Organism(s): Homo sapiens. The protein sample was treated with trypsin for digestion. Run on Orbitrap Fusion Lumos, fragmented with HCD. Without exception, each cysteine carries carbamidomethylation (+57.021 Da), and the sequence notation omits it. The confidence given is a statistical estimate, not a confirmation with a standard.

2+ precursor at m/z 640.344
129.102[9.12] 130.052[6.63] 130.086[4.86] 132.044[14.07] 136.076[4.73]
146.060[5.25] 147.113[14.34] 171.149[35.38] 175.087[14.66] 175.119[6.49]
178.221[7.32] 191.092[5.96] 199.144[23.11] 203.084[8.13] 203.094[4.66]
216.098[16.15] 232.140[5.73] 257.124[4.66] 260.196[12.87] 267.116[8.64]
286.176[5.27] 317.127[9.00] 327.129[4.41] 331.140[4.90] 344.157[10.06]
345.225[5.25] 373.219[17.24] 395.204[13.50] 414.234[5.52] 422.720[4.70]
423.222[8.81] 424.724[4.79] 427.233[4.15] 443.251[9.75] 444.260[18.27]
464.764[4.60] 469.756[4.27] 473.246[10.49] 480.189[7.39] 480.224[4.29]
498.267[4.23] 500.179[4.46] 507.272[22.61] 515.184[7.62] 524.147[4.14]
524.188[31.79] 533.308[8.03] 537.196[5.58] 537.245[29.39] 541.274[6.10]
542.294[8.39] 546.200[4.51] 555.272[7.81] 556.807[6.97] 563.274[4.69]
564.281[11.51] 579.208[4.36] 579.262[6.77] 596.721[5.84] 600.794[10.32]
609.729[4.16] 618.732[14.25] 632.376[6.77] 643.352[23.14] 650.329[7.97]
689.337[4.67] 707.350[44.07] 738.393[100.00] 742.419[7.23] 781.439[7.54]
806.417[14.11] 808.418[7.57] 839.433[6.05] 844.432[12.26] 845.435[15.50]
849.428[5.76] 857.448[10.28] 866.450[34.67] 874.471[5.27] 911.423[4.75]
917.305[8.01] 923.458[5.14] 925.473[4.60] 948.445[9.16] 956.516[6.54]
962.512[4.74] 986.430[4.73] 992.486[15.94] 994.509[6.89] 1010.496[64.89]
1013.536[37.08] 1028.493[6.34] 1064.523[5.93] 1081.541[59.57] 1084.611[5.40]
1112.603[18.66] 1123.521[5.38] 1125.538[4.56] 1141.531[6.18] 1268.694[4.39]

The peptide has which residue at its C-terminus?
R (arginine).

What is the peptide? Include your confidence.
1. VVSQQPFVGYR (high, 99%)

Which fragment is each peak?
[(136.076, "imm Y"), (171.149, "a2+"), (175.119, "y1+"), (199.144, "b2+"), (286.176, "b3+"), (344.157, "internal-SQQ"), (395.204, "y3+"), (414.234, "b4+"), (541.274, "y9++"), (542.294, "b5+"), (564.281, "internal-PFVGY"), (738.393, "y6+"), (849.428, "y7-NH3+"), (866.450, "y7+"), (925.473, "b9-NH3+"), (994.509, "y8+"), (1064.523, "y9-NH3+"), (1081.541, "y9+")]

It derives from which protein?
Long-chain fatty acid transport protein 5 (SLC27A5, Q9Y2P5), residues 499 to 509.

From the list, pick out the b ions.
b2, b3, b4 and b5.

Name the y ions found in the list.
y1, y3, y6, y7, y8 and y9.